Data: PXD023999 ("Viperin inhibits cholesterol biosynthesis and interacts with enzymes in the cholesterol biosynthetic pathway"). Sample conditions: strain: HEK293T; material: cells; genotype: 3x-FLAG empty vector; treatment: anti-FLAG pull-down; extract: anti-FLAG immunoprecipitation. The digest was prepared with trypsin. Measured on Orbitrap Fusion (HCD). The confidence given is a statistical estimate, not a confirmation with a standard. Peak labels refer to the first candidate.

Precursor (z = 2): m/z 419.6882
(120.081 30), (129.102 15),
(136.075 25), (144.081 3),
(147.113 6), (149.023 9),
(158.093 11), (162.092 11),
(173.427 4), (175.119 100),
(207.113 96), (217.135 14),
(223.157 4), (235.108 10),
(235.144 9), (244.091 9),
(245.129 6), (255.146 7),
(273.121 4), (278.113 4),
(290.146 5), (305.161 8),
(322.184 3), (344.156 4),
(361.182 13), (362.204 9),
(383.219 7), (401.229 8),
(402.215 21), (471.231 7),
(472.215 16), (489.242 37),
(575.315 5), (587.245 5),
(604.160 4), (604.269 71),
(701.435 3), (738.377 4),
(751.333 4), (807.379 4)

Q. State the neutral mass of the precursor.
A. It comes to 837.362 Da, via (m/z − 1.00728) × 2.

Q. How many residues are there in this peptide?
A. 7 residues long.

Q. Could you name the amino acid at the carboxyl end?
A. Residue: arginine (R).

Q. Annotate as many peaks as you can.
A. {"175.119": "y1+ +R", "290.146": "y2+ +D", "361.182": "y3+ +A", "489.242": "y4+ +Q", "604.269": "y5+ +D", "751.333": "y6+ +F", "235.108": "b2+ +SF", "158.093": "y1-NH3+", "273.121": "y2-NH3+", "344.156": "y3-NH3+", "471.231": "y4-H2O+", "472.215": "y4-NH3+", "587.245": "y5-NH3+", "207.113": "a2+", "244.091": "DQ internal", "120.081": "imm. F"}

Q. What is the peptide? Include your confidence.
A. SFDQADR
Probability correct: 99%
Lower-ranked matches: none in contention

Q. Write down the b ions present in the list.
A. b2.

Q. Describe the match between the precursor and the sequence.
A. Calculated m/z: 419.6881; error: +0.2 ppm.